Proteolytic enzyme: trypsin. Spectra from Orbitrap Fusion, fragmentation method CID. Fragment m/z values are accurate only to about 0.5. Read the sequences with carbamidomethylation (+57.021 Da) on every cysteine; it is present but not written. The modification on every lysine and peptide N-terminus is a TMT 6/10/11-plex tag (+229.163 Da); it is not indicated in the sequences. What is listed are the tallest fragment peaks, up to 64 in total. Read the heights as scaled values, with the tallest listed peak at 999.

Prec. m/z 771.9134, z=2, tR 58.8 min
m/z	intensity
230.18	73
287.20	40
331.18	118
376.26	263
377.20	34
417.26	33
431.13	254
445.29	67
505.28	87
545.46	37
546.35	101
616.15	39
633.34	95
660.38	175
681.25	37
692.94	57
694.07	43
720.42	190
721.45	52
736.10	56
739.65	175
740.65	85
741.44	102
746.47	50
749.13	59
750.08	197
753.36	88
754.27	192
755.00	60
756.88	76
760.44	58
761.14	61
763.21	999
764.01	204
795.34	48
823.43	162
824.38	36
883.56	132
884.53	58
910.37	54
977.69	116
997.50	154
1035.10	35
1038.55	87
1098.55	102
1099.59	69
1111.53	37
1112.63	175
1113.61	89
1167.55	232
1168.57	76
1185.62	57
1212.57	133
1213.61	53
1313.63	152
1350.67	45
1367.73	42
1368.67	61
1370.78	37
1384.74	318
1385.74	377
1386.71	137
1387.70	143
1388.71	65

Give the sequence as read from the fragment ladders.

The precursor, m/z 771.9134 with charge state 2+, has neutral mass 1541.812 Da.

y series read C-terminus first; origin at water plus a proton (19.018):
y1 376.26: +357.24 = K(+229.16)
y2 505.28: +129.02 = E
y3 633.34: +128.06 = Q
y4 720.42: +87.08 = S
y5 883.56: +163.14 = Y
y6 997.50: +113.94 = N
y7 1098.55: +101.05 = T
y8 1212.57: +114.02 = N
End of the y ladder to MH+: 330.25 = T with the terminal +229.16

The b series goes from the N-terminus, and its starting value is a proton (1.007):
b1 331.18: +330.17 = T with the terminal +229.16
b2 445.29: +114.11 = N
b3 546.35: +101.06 = T
b4 660.38: +114.03 = N
b5 823.43: +163.05 = Y
b6 910.37: +86.94 = S
b7 1038.55: +128.18 = Q
b8 1167.55: +129.00 = E
Final b -> MH+ less water: 357.26 = K(+229.16)

Assigned peptide TNTNYSQEK, theoretical mass 1541.809 Da.

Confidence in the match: almost certain, 99%
Assigned peaks: 331.18 (b1), 376.26 (y1), 377.20 (y1 iso1), 417.26 (a2), 445.29 (b2), 505.28 (y2), 546.35 (b3), 633.34 (y3), 660.38 (b4), 720.42 (y4), 721.45 (y4 iso1), 763.21 (precursor-H2O 2+), 795.34 (a5), 823.43 (b5), 824.38 (b5 iso1), 883.56 (y5), 884.53 (y5 iso1), 910.37 (b6), 997.50 (y6), 1038.55 (b7), 1098.55 (y7), 1099.59 (y7 iso1), 1167.55 (b8), 1168.57 (b8 iso1), 1212.57 (y8), 1213.61 (y8 iso1)